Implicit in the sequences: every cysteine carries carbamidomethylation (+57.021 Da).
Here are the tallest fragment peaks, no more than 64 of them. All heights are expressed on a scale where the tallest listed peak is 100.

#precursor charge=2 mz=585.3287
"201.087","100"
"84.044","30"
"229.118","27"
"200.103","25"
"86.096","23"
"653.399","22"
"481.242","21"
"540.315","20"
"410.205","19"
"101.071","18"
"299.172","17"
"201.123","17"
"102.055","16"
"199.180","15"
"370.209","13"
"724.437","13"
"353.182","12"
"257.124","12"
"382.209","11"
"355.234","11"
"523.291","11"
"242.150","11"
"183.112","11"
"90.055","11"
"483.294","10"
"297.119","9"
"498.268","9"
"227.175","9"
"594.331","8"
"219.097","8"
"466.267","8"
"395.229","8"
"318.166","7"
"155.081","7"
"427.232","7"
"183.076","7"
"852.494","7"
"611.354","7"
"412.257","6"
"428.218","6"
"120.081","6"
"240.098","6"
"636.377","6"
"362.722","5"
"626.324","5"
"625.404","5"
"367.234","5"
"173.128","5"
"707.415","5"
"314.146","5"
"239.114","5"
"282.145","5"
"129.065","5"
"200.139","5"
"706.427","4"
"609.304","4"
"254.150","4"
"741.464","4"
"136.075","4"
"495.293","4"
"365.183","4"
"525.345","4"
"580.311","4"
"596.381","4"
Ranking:
#1 LLQQGLAQVEA [0.99]
Mods: none
Calculated monoisotopic mass: 1168.6452 Da
Precursor error: -2.0 ppm
Intensity explained: 70%
Bonds covered: 9 of 10
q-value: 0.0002
Neutral mass: 1168.643 Da
Fragment assignments: 90.055 -> y1 | 219.097 -> y2 | 318.166 -> y3 | 227.175 -> b2 | 355.234 -> b3 | 483.294 -> b4 | 540.315 -> b5 | 653.399 -> b6 | 724.437 -> b7 | 852.494 -> b8 | 201.087 -> y2-H2O | 428.218 -> y4-H2O | 466.267 -> b4-NH3 | 523.291 -> b5-NH3 | 636.377 -> b6-NH3 | 706.427 -> b7-H2O | 707.415 -> b7-NH3 | 199.180 -> a2 | 625.404 -> a6 | 200.103 -> int AQ | 201.123 -> int VE-CO | 229.118 -> int VE | 242.150 -> int LQ | 257.124 -> int QQ | 299.172 -> int QGL | 314.146 -> int QQG | 370.209 -> int LQQ | 412.257 -> int LAQV | 427.232 -> int LQQG | 84.044 -> Imm-E-H2O | 86.096 -> Imm-L/I | 101.071 -> Imm-Q | 102.055 -> Imm-E

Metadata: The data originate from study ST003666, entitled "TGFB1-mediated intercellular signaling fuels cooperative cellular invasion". The sample under study is from Homo sapiens. Peptides were generated by digestion with trypsin. Acquired on Thermo Orbitrap Fusion Lumos Tribrid with HCD.